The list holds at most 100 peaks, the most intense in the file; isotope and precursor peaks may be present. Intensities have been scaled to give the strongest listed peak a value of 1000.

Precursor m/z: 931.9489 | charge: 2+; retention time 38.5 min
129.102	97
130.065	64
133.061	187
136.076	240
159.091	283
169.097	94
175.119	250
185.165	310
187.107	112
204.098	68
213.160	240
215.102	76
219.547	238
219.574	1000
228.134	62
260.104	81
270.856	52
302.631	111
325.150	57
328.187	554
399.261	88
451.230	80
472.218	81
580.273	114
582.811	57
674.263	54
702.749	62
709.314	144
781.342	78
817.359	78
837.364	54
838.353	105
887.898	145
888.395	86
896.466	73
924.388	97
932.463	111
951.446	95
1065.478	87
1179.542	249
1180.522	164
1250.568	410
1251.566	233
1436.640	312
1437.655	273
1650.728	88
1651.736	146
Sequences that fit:
- IVDVWANNLEEEFER [99%]
Calculated monoisotopic mass: 1861.8846 Da
Precursor error: -0.7 ppm
Intensity explained: 57%
Bonds covered: 12 of 14
From protein: CCR4-associated factor 1 (PF3D7_0811300, C0H4T9)
Precursor neutral mass: 1861.883 Da
Marked peaks: 159.09 -> imm. W, 175.12 -> y1, 185.17 -> a2, 187.11 -> internal VD-CO, 213.16 -> b2, 215.10 -> internal VD, 228.13 -> internal NL, 328.19 -> b3, 451.23 -> y3, 472.22 -> internal DVWA, 580.27 -> y4, 709.31 -> y5, 817.36 -> y13-NH3²⁺, 838.35 -> y6, 951.45 -> y7, 1065.48 -> y8, 1179.54 -> y9, 1250.57 -> y10, 1251.57 -> y10+i, 1436.64 -> y11, 1437.66 -> y11+i, 1650.73 -> y13, 1651.74 -> y13+i

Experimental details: The sample was obtained from Plasmodium falciparum 3D7. Recorded for this sample: genotype: episomal PfRbx1-myc expression; treatment: Myc-Trap immunoprecipitation; extract: anti-Myc immunoprecipitate eluate. The proteins had been digested by trypsin. Instrument = Q Exactive HF; fragmentation = HCD.